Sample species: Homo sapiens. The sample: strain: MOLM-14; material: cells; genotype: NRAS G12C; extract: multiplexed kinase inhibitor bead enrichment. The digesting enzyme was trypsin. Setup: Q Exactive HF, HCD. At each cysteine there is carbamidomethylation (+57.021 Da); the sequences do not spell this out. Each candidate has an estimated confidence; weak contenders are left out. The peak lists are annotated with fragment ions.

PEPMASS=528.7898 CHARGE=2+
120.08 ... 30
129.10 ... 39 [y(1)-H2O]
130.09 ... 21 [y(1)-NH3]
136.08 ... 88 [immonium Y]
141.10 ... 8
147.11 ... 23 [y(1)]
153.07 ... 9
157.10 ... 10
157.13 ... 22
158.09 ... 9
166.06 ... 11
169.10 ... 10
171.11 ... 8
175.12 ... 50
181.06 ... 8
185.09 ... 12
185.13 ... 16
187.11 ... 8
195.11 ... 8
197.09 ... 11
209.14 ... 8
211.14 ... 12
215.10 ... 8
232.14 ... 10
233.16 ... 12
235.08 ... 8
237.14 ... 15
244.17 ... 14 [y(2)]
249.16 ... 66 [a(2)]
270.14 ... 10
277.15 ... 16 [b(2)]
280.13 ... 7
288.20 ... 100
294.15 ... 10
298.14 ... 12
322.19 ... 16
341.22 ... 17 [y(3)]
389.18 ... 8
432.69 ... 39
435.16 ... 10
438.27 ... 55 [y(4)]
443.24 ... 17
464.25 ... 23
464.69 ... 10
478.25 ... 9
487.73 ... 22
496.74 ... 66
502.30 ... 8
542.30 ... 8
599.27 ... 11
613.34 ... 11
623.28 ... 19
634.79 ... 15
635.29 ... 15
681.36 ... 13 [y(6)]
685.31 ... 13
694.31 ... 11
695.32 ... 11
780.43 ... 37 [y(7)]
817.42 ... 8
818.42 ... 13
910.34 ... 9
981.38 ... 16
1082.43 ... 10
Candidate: YIVNEPPPK (99%)
Matched intensity: 32% | Observed mass: 1055.565 Da | Stretches of unproven order: Y1-I2, N4-E5